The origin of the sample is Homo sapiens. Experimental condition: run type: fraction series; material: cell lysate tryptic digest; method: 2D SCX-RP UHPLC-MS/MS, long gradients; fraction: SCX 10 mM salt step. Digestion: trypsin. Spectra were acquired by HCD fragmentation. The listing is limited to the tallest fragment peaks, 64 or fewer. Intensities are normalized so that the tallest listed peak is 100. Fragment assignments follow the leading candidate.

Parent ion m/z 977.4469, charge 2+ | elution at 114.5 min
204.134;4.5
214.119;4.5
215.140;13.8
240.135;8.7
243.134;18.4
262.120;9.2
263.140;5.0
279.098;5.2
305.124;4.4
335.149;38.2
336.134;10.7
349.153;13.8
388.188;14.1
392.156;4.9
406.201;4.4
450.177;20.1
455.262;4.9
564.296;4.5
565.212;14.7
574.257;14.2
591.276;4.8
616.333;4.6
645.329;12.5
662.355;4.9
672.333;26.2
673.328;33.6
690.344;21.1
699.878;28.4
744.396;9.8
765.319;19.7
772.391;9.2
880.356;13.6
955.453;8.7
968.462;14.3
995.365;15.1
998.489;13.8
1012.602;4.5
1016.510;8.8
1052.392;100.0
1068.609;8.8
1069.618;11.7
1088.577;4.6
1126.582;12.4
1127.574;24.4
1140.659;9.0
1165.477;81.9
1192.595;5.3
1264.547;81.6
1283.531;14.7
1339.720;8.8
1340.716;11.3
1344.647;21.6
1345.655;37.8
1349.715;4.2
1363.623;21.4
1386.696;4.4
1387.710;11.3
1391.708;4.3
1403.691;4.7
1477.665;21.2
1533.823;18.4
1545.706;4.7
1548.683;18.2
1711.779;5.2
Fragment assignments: {"335.15": "y(2)", "450.18": "y(3)", "565.21": "y(4)", "765.32": "y(6)", "880.36": "y(7)", "995.37": "y(8)", "1052.39": "y(9)", "1165.48": "y(10)", "1264.55": "y(11)", "1363.62": "y(12)", "1477.67": "y(13)", "1548.68": "y(14)", "1711.78": "y(15)", "243.13": "b(2)", "406.20": "b(3)", "591.28": "b(5)", "690.34": "b(6)", "388.19": "b(3)-H2O", "574.26": "b(5)-NH3", "672.33": "b(6)-H2O", "673.33": "b(6)-NH3", "772.39": "b(7)-NH3", "215.14": "a(2)", "662.36": "a(6)", "214.12": "internal NV", "349.15": "internal YAN"}
Suggested sequence: ELYANVVLGDDSLN[+0.9840]DC[+57.0215]R
Probability correct: 0.99
Molecular formula: C81H128N22O32S; Monoisotopic mass: 1952.8786 Da; Mass error: +0.3 ppm; Explained intensity: 62%; Source protein: E3 ubiquitin-protein ligase UHRF1 (UHRF1, Q96T88); Observed mass: 1952.879 Da